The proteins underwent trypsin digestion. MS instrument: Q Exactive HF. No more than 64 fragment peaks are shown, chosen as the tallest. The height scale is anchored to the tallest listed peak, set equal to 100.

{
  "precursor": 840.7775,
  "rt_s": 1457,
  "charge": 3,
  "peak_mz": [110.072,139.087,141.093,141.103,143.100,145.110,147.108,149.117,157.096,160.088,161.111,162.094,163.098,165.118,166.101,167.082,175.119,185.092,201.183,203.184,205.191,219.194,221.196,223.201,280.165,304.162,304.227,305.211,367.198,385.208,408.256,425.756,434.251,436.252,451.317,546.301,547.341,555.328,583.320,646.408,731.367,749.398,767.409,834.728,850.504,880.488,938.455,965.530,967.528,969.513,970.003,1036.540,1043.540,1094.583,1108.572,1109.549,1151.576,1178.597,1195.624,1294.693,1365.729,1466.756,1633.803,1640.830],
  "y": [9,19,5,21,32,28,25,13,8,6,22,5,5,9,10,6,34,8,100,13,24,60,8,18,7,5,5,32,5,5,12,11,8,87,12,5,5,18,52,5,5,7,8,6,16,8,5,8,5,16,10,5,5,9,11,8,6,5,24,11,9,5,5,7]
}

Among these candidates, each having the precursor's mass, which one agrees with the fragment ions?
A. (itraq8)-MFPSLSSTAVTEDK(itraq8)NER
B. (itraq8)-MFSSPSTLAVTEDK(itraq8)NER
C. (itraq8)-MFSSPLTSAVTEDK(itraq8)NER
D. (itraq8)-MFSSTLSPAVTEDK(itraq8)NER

A: (itraq8)-MFPSLSSTAVTEDK(itraq8)NER. Number of matched b and y ions: 17 for A, 12 for B, 13 for C and 12 for D.

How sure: 0.99
Peak labels:
- 175.119: y1+
- 304.162: y2+
- 850.504: y4+
- 425.756: y4++
- 965.530: y5+
- 1094.583: y6+
- 1195.624: y7+
- 1294.693: y8+
- 1365.729: y9+
- 1466.756: y10+
- 1640.830: y12+
- 969.513: y15++
- 436.252: b1+
- 583.320: b2+
- 767.409: b4+
- 880.488: b5+
- 967.528: b6+
- 1178.597: y7-NH3+
- 749.398: b4-H2O+
- 1036.540: b7-H2O+
- 1043.540: b14-NH3++
- 408.256: a1+
- 555.328: a2+
- 385.208: PSLS internal
- 305.211: cleaved tag